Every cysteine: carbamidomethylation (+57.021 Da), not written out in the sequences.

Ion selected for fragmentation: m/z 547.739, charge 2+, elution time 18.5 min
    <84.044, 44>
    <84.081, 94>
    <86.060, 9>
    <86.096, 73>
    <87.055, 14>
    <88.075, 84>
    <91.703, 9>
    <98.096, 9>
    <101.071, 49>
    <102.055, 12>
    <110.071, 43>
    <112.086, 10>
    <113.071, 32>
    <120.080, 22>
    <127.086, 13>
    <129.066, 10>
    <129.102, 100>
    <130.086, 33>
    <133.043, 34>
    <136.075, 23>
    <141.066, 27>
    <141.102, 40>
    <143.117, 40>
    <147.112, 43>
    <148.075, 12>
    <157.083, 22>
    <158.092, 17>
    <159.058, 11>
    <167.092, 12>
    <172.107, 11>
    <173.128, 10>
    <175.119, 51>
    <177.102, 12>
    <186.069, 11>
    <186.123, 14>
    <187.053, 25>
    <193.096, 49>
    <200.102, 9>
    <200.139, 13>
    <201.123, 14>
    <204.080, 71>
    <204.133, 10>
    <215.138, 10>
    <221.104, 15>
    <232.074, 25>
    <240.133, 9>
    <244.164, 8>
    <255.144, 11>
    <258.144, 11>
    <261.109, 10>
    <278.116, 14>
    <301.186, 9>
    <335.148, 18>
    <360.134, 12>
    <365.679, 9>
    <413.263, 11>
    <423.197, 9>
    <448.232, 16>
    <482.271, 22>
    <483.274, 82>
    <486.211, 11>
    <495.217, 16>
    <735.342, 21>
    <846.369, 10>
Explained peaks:
175.119	y1 +R
335.148	y2 +C
448.232	y3 +I
735.342	y6 +GTE
232.074	b2 +CA
360.134	b3 +Q
158.092	y1-NH3
846.369	y7-NH3
423.197	y7-H2O++
133.043	a1
204.080	a2
84.044	E-H2O immonium
86.096	L/I immonium
101.071	Q immonium
102.055	E immonium
112.086	R-NH3 immonium
Proposed peptide: CAQGTEICR (prob. 60%)

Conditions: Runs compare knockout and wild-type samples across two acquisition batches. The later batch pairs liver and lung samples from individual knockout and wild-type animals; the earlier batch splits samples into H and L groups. Sample conditions: genotype: wild type. enzyme=trypsin. Fragmentation was carried out by HCD.